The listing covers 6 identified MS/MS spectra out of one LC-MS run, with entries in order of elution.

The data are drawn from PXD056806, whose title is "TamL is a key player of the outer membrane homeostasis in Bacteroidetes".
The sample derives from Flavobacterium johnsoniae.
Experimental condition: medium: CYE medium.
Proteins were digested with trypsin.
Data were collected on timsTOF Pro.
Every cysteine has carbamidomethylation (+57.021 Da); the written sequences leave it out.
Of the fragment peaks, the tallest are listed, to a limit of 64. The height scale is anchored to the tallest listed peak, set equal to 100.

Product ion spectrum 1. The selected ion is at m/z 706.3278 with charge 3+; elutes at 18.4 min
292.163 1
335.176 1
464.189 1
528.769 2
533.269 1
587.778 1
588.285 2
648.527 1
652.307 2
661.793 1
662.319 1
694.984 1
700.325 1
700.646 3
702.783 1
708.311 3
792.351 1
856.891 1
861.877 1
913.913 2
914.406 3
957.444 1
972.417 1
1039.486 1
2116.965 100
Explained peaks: 464.189 is y3 +CER, 708.311 is y5 +PF, 587.778 is y9++, 792.351 is y13++, 292.163 is b2 +YK, 528.769 is b9++, 914.406 is y7-H2O, 1039.486 is b9-NH3, 700.325 is p-H2O+++, 700.646 is p-NH3+++, 2116.965 is p
Possible peptides:
1) YKNQSGQHLEHSPFCER - good, 90%
Residues whose order the peaks leave open: Y1-K2, N3-Q4, S5-H8, E10-S12, P13-F14, C15-R17

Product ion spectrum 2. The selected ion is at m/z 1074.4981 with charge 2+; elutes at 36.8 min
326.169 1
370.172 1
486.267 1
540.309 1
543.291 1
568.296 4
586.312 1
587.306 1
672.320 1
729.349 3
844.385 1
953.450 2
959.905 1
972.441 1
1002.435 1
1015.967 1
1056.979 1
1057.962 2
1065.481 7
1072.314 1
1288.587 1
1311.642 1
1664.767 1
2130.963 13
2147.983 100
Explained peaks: 486.267 is y4, 672.320 is y6 +GE, 729.349 is y7 +G, 844.385 is y8 +D, 972.441 is y9 +Q, 953.450 is y17++, 586.312 is b5, 568.296 is b5-H2O, 1065.481 is p-H2O++, 2147.983 is p
Possible peptides:
1) LEETINNSFQQDGGENQPK - good, 90%
Residues whose order the peaks leave open: L1-E2, E3-I5, N6-Q10, G14-E15, N16-K19

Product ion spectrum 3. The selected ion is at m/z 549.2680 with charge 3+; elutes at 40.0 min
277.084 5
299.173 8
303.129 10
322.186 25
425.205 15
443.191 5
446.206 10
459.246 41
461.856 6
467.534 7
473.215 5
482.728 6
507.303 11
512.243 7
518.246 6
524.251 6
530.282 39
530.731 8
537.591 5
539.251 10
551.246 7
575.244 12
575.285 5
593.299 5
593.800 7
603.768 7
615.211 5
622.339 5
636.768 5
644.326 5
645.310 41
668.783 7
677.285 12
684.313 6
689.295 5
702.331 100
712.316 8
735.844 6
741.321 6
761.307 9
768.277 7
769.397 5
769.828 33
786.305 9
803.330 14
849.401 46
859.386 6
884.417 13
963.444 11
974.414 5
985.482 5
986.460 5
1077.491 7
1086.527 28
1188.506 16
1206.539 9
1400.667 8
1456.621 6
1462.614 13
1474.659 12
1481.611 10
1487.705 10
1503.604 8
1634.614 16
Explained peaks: 322.186 is y2 +FR, 507.303 is y4 +GK, 622.339 is y5 +D, 769.397 is y6 +F, 884.417 is y7 +D, 985.482 is y8 +T, 1086.527 is y9 +T, 593.299 is y10++ +V, 1400.667 is y12 +NT, 1487.705 is y13 +S, 735.844 is y13-NH3++, 443.191 is b5-H2O, 859.386 is b9-H2O, 593.800 is y10++ isotope
Possible peptides:
1) GTSNTVTTDFDGKFR - firm, 99%
Residues whose order the peaks leave open: G1-T2, N4-T5, G12-K13, F14-R15

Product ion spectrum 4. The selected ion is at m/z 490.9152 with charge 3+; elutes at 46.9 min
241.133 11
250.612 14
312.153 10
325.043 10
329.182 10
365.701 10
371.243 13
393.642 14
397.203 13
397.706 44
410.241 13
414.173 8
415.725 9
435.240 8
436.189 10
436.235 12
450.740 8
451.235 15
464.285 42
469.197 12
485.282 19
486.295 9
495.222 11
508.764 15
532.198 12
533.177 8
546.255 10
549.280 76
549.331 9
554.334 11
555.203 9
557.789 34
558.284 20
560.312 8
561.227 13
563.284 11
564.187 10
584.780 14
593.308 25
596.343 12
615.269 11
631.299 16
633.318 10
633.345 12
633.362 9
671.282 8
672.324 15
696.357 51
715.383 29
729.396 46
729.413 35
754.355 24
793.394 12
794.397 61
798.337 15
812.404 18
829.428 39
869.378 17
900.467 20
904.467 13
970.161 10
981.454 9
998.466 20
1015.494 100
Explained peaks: 464.285 is y4, 715.383 is y6 +NH, 829.428 is y7 +N, 900.467 is y8 +A, 450.740 is y8++, 1015.494 is y9 +D, 557.789 is y10++ +V, 593.308 is y11++ +A, 812.404 is y7-NH3, 998.466 is y9-NH3, 549.280 is y10-NH3++, 584.780 is y11-NH3++, 495.222 is b10-H2O++
Possible peptides:
1) GDLAVDANNHFGIK - firm, 99%
Residues whose order the peaks leave open: G1-L3, N9-H10, F11-K14

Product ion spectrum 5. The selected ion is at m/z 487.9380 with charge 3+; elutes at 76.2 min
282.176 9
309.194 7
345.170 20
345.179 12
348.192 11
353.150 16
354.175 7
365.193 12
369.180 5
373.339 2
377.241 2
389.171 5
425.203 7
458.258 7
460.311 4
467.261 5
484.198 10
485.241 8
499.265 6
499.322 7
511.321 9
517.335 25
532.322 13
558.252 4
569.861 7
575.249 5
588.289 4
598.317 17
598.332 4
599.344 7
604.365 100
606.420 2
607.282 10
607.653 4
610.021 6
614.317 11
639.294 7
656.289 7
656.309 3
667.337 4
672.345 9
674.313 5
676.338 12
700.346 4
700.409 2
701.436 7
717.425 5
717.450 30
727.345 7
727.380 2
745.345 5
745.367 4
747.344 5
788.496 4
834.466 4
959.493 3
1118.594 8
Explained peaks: 460.311 is y4, 517.335 is y5 +G, 604.365 is y6 +S, 717.450 is y7 +L, 788.496 is y8 +A, 674.313 is b6, 745.345 is b7 +A, 499.322 is y5-H2O, 1118.594 is y11-NH3, 309.194 is b3-H2O, 656.309 is b6-H2O, 727.345 is b7-H2O, 345.179 is int LSGS
Possible peptides:
1) VNLMESALSGSILK - good, 90%
Residues whose order the peaks leave open: V1-S6, S11-K14

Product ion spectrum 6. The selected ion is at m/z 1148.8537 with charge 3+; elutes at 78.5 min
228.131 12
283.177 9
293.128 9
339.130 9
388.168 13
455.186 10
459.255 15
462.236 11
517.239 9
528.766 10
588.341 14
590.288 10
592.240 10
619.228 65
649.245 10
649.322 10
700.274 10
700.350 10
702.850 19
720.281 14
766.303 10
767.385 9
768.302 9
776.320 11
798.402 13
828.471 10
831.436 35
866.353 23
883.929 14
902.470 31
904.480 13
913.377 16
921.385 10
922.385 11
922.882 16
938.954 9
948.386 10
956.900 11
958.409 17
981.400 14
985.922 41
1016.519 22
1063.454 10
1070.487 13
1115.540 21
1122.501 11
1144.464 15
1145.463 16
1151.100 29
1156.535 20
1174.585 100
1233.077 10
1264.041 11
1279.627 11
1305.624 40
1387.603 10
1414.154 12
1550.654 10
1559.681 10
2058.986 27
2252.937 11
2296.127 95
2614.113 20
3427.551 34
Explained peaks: 588.341 is y6, 831.436 is y8 +NE, 902.470 is y9 +A, 1016.519 is y10 +N, 1174.585 is y12 +GT, 1305.624 is y13 +M, 702.850 is y14++ +V, 883.929 is y18++, 1115.540 is y22++, 619.228 is b5, 766.303 is b6 +F, 981.400 is b8 +TN, 1144.464 is b9 +Y, 1387.603 is b12 +ATA, 1550.654 is b13 +Y, 2614.113 is b24, 700.350 is y7-NH3, 938.954 is y19-H2O++, 2252.937 is b20-H2O, 1145.463 is b9 isotope
Possible peptides:
1) SDTEWFTNYATAYQYAGAVMGTNANESAAIAR - good, 90%
Residues whose order the peaks leave open: S1-W5, T7-N8, T11-A12, Y15-A18, G21-T22, N25-E26, S27-R32